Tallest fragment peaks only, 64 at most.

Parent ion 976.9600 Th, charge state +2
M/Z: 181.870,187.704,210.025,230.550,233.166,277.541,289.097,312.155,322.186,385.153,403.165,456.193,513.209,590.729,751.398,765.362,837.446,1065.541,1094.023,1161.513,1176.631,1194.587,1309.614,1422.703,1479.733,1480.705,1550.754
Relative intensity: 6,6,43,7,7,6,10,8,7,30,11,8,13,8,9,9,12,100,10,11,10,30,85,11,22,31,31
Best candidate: ELC[Carbamidomethyl]AGIDEPMSESLVFR [0.99]
Mods: carbamidomethylation on C3
Mass error: +1.8 ppm
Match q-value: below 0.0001
Protein: Leucine--tRNA ligase (lars-1, Q09996)
Protein's organism: Caenorhabditis elegans
Observed mass: 1951.905 Da
Assignments:
internal C[Carbamidomethyl]AG 289.097
y2 322.186
b3-H2O 385.153
b3 403.165
b4-H2O 456.193
b5-H2O 513.209
y7 837.446
y9 1065.541
y10 1194.587
y11 1309.614
y12 1422.703
y13 1479.733
y14 1550.754

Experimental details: Material from Caenorhabditis elegans was analysed. Sample details: material: whole worms; extract: tryptic digest of worm lysate. Enzyme: trypsin. Run on Q Exactive.